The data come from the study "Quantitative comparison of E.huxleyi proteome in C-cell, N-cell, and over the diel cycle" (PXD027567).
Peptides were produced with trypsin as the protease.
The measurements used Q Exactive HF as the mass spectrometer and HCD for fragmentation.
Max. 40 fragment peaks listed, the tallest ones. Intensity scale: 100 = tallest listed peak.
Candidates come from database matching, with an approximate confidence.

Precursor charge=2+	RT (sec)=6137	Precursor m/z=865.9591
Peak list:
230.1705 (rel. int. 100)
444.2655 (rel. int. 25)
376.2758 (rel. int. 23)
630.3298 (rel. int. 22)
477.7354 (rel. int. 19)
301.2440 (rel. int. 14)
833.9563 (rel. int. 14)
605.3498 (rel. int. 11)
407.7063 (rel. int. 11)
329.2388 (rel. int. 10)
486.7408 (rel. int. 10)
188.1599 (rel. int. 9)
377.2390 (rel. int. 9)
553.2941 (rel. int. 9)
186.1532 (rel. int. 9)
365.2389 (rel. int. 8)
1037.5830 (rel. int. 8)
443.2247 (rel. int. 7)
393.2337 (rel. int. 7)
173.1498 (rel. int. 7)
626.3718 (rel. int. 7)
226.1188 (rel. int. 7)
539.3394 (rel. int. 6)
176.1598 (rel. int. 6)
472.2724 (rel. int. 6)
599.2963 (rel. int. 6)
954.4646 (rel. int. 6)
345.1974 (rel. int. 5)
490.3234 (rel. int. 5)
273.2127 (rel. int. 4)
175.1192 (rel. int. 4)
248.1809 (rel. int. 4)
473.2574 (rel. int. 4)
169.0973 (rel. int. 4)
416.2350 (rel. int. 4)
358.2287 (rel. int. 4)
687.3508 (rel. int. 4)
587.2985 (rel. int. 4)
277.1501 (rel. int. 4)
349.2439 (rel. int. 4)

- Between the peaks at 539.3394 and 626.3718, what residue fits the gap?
  Gap 87.0324: serine (S), residue mass 87.0320.

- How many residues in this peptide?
  Its length is 12 residues.

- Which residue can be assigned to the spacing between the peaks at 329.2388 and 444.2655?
  The gap amounts to 115.0267; the matching residue is aspartate (D) at residue mass 115.0269.

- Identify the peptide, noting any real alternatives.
  (tmt)-VDADGM(ox)LSASYK(tmt)
Confidence: confident
Close rivals: nothing close

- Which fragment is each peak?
  230.17 intact tag | 301.24 a1 | 329.24 b1 | 376.28 y1 | 444.27 b2 | 539.34 y2 | 626.37 y3 | 630.33 b4 | 687.35 b5 | 833.96 parent-CH4SO^2+ | 1037.58 y8-CH4SO

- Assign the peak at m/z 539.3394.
  m/z 539.3394: y2, the last 2 residues (YK), charge 1+.

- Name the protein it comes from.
  Uncharacterized protein (EMIHUDRAFT_444491, R1CF35), residues 257 to 268; it is shared, with other genes numbering 2.

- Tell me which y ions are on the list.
  y1, y2 and y3.

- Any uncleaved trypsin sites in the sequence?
  Zero missed sites.